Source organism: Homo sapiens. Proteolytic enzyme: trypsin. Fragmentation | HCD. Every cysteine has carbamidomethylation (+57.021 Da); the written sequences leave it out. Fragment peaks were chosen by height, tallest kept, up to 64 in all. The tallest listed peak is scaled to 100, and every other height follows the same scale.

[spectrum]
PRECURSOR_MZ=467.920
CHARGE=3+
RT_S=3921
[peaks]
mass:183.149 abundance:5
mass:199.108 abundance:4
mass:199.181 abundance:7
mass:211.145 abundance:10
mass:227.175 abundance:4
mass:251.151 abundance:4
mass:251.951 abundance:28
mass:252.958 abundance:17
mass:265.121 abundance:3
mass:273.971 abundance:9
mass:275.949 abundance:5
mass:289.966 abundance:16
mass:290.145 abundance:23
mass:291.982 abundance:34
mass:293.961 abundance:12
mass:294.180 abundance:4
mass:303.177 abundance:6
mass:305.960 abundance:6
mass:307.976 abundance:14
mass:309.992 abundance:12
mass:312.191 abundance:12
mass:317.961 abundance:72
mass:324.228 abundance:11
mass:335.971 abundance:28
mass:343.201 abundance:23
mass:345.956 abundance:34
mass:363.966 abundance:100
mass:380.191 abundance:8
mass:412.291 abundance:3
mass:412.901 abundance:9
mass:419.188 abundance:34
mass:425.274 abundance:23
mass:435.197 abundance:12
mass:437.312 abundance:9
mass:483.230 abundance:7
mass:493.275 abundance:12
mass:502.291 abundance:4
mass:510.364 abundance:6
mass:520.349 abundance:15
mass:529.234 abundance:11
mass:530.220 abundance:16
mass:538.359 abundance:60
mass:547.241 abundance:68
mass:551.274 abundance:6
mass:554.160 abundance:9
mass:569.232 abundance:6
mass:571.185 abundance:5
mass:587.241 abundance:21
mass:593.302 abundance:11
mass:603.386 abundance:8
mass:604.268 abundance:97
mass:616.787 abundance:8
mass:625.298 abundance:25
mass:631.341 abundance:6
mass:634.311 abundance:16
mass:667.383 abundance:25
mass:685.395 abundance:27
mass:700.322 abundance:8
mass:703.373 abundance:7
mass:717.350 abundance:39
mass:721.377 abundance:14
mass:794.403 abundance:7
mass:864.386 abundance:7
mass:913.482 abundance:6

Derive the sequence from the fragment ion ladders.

Charge 3+ and m/z 467.920 put the neutral mass of the precursor at 1400.738 Da.

From a start of water plus a proton (19.018), the y ions read from the C-terminal end:
y2 290.145: +271.127 = perhaps D + R (order unknown)
y3 419.188: +129.043 = E
y4 547.241: +128.053 = Q
y5 604.268: +57.027 = G
y6 717.350: +113.082 = L/I
y7 864.386: +147.036 = M(+15.99)
MH+ minus the last y ion: 537.36 = unidentified residues

b ladder (N-terminus first), start = proton (1.007):
b2 199.108: +198.101 = perhaps P + T (order unknown)
b3 312.191: +113.083 = L/I
b4 425.274: +113.083 = L/I
b5 538.359: +113.085 = L/I
b6 685.395: +147.036 = M(+15.99)

What the steps support is [198.101]LLLM(ox)LGQE[271.127]; they leave the rest open. Mass does not tell L from I, so L stands for either.

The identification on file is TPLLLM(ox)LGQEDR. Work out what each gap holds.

198.101 Da is TP, whose residues add up to 198.100.
271.127 Da is DR, whose residues add up to 271.128.
Its calculated mass is 1400.733 Da, and the precursor gives 1400.738.

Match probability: 0.99
Marked peaks: 183.15 internal PL-CO, 199.11 b2, 199.18 internal LL-CO, 211.15 internal PL, 227.18 internal LL, 265.12 y4-H2O^2, 290.15 y2, 294.18 b3-H2O, 312.19 b3, 324.23 internal PLL, 419.19 y3, 425.27 b4, 437.31 internal PLLL, 510.36 a5, 520.35 b5-H2O, 529.23 y4-H2O, 530.22 y4-NH3, 538.36 b5, 547.24 y4, 587.24 y5-NH3, 604.27 y5, 667.38 b6-H2O, 685.40 b6, 700.32 y6-NH3, 717.35 y6, 864.39 y7